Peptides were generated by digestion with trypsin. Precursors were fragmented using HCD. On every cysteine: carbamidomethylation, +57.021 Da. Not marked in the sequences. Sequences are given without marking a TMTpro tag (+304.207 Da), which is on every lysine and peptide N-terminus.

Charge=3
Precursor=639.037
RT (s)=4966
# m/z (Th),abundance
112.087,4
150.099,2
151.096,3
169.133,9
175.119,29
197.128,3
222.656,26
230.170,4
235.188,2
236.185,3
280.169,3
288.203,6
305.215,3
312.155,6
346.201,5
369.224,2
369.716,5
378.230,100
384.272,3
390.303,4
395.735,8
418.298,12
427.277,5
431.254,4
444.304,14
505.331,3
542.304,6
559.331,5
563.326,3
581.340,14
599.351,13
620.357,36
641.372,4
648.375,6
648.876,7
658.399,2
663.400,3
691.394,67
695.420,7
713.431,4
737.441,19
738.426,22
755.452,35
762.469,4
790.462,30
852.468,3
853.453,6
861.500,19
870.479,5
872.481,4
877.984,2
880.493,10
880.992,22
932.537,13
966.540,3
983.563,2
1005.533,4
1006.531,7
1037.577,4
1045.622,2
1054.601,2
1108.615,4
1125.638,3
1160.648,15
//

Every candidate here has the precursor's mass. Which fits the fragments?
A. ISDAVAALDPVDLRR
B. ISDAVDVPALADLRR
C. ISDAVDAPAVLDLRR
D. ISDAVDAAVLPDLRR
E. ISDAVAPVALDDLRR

Answer: A (ISDAVAALDPVDLRR). b and y ions with a match: 23 for A, 13 for B, 13 for C, 13 for D and 15 for E.

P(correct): 0.99
Marked peaks: {"imm R-NH3": 112.087, "internal-PV-CO": 169.133, "y1": 175.119, "internal-PV": 197.128, "y3 2+": 222.656, "y4 2+": 280.169, "intact tag": 305.215, "internal-DPV": 312.155, "y6-H2O 2+": 369.224, "y6-NH3 2+": 369.716, "y6 2+": 378.230, "a1": 390.303, "b1": 418.298, "y3-NH3": 427.277, "y3": 444.304, "b2": 505.331, "y4-NH3": 542.304, "y4": 559.331, "y10 2+": 563.326, "internal-PVDLR": 581.340, "b3": 620.357, "y5-NH3": 641.372, "y12 2+": 648.375, "y12 2+ isotope": 648.876, "y5": 658.399, "a4": 663.400, "b4": 691.394, "y6-H2O": 737.441, "y6-NH3": 738.426, "y6": 755.452, "a5": 762.469, "b5": 790.462, "y7-H2O": 852.468, "y7-NH3": 853.453, "b6": 861.500, "y7": 870.479, "b7": 932.537, "y8-NH3": 966.540, "y8": 983.563, "y9-NH3": 1037.577, "b8": 1045.622, "y9": 1054.601, "y10-NH3": 1108.615, "y10": 1125.638, "b9": 1160.648}